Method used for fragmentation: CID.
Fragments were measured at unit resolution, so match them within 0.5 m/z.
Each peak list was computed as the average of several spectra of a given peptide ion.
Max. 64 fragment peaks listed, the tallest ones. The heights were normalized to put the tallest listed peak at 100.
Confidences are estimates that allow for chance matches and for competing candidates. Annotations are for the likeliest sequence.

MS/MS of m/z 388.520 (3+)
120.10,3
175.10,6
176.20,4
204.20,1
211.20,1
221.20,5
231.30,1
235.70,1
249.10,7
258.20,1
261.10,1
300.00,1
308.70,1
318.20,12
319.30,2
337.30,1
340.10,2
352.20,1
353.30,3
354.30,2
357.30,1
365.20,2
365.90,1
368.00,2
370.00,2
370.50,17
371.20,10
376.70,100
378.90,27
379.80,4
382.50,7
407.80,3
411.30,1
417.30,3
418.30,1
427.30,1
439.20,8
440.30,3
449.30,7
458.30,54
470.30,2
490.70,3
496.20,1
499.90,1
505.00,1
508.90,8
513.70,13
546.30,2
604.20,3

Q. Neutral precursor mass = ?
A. The value is 1162.538 Da, the product of (m/z − 1.00728) and 3.

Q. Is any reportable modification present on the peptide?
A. No, none.

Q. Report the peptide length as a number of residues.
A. It contains 10 residues.

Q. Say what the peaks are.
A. 175.10 = y1 +R, 407.80 = y7²⁺, 458.30 = y8²⁺ +T, 508.90 = y9²⁺ +T, 249.10 = b2 +FT, 221.20 = a2

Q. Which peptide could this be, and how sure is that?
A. FTTTNEGTHR [secure, 99%]

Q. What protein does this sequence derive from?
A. Uncharacterized membrane protein C16E9.09c (SPBC16E9.09c, O14324), residues 93 to 102.

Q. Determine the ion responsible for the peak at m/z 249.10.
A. The peak at m/z 249.10 is b2: the first 2 residues (FT), charge 1+.

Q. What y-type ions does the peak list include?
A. y1, y7, y8 and y9.

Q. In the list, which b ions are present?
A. b2.